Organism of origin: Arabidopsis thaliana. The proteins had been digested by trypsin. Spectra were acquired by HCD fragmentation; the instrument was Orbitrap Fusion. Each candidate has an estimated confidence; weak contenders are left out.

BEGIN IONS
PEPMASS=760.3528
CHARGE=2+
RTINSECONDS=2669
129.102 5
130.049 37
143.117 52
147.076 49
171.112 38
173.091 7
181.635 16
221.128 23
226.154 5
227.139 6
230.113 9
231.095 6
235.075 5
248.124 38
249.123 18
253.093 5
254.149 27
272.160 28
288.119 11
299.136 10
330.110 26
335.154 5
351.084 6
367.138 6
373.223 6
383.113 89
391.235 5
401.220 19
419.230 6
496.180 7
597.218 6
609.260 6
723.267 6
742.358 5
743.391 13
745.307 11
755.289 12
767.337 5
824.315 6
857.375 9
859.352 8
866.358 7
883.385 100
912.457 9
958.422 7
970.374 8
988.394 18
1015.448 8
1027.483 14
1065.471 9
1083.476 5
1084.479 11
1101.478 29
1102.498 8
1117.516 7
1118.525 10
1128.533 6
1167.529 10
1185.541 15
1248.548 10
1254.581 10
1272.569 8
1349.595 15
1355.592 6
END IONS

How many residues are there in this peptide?
Length: 14 residues.

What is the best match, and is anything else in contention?
AVTFIENHDTGSTQ, 0.99

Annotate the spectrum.
mz,ion
130.049,y1-NH3
143.117,a2
147.076,y1
171.112,b2
221.128,internal TF-CO
230.113,y2-H2O
231.095,y2-NH3
248.124,y2
249.123,internal TF
253.093,internal HD
254.149,b3-H2O
272.160,b3
335.154,y3
367.138,internal NHD
391.235,a4
401.220,b4-H2O
419.230,b4
496.180,internal ENHD
745.307,y7
859.352,y8
912.457,b8
970.374,y9-H2O
988.394,y9
1027.483,b9
1083.476,y10-H2O
1101.478,y10
1128.533,b10
1167.529,b11-H2O
1185.541,b11
1248.548,y11
1254.581,b12-H2O
1349.595,y12

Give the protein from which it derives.
Alpha-amylase 3, chloroplastic (AMY3, Q94A41), residues 766 to 779 (shared; other genes: 1).

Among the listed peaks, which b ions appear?
b2, b3, b4, b8, b9, b10 and b11.

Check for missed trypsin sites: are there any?
The peptide contains none.

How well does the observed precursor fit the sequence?
The error is -2.6 ppm, given a calculated m/z of 760.3548.